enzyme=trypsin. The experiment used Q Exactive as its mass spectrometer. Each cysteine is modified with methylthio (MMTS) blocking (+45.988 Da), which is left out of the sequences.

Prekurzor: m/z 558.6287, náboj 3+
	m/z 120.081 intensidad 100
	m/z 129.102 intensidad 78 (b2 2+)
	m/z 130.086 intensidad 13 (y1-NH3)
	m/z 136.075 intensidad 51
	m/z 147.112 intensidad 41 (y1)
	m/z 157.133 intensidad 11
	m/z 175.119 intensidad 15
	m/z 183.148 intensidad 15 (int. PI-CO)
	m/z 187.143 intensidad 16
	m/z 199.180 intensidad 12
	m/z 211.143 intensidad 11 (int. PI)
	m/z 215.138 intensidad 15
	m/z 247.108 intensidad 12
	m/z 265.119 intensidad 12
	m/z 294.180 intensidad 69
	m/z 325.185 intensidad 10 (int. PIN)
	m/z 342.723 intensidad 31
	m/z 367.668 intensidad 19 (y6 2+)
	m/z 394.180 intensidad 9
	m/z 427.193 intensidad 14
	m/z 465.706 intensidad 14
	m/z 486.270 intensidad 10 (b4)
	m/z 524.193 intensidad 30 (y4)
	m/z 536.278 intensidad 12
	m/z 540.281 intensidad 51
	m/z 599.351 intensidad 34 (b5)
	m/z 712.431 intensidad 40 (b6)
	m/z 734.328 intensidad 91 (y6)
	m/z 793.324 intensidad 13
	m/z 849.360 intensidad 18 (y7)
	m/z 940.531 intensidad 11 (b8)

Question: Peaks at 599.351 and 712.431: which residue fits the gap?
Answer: The separation is 113.080, consistent with leucine or isoleucine (L/I) at residue mass 113.084.

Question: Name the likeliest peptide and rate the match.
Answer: KKNDLILDPINCNK
Confidence: high

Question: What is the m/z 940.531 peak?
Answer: At m/z 940.531 the ion is b8, which denotes the first 8 residues (KKNDLILD), charge 1+.

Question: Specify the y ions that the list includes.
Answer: y1, y4, y6 and y7.

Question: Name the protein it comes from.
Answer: Translation initiation factor eIF2B subunit gamma (GCD1, P09032), residues 345 to 358.